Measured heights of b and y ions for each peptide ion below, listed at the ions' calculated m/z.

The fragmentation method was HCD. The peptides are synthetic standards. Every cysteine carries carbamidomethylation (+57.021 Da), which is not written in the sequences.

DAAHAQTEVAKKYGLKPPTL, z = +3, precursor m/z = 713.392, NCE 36
132.102  1 y1
187.071  11 b2
233.150  5 y2
258.108  2 b3
330.202  17 y3
395.167  21 b4
412.680  1 b8^2+
427.255  100 y4
466.204  14 b5
508.811  3 y9^2+
555.350  5 y5
572.858  2 y10^2+
594.263  8 b6
625.828  3 b12^2+
695.311  4 b7
707.360  2 b13^2+
725.456  4 y7
792.412  2 b15^2+
824.353  11 b8
836.985  1 y15^2+
856.460  4 b16^2+
872.504  3 y16^2+
888.519  7 y8
923.422  7 b9
994.459  5 b10
1016.614  3 y9

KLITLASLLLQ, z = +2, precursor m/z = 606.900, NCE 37
147.076  67 y1
242.186  3 b2
260.160  25 y2
355.270  10 b3
364.239  3 b7^2+
456.318  6 b4
569.402  15 b5
640.439  20 b6
727.471  50 b7
840.555  100 b8
953.639  73 b9
1066.723  9 b10

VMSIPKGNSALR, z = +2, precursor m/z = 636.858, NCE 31
175.119  5 y1
231.116  20 b2
318.148  33 b3
373.219  2 y7^2+
414.226  2 b8^2+
421.746  35 y8^2+
431.232  1 b4
478.288  5 y9^2+
521.804  8 y10^2+
560.315  1 y5
587.324  7 y11^2+
617.337  13 y6
745.432  7 y7
842.484  100 y8
955.568  2 y9
1042.600  13 y10

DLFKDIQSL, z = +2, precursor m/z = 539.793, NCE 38
132.102  81 y1
219.134  100 y2
229.118  68 b2
347.193  3 y3
376.187  16 b3
504.282  32 b4
619.309  77 b5
703.398  6 y6
732.393  32 b6
850.467  10 y7
860.451  3 b7

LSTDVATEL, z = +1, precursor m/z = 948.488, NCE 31
201.123  32 b2
362.192  10 y3
417.198  100 b4
516.266  34 b5
587.304  19 b6
688.351  9 b7
817.394  11 b8

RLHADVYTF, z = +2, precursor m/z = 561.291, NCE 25
166.086  31 y1
267.134  66 y2
270.192  2 b2
297.161  10 b5^2+
346.696  32 b6^2+
407.251  6 b3
428.227  50 b7^2+
430.197  8 y3
478.288  5 b4
478.751  71 b8^2+
593.315  23 b5
692.384  59 b6
852.389  2 y7
855.447  100 b7
956.495  21 b8

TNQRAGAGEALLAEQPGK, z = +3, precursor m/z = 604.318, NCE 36
147.113  15 y1
204.134  15 y2
216.098  5 b2
301.187  100 y3
315.166  2 y6^2+
371.708  2 y7^2+
378.691  5 b8^2+
443.212  12 b9^2+
478.731  12 b10^2+
500.258  4 b4
558.288  12 y5
571.295  4 b5
628.316  4 b6
629.325  43 y6
699.353  5 b7
742.409  32 y7
756.375  13 b8
855.493  6 y8
885.417  38 b9
956.454  40 b10
1069.538  17 b11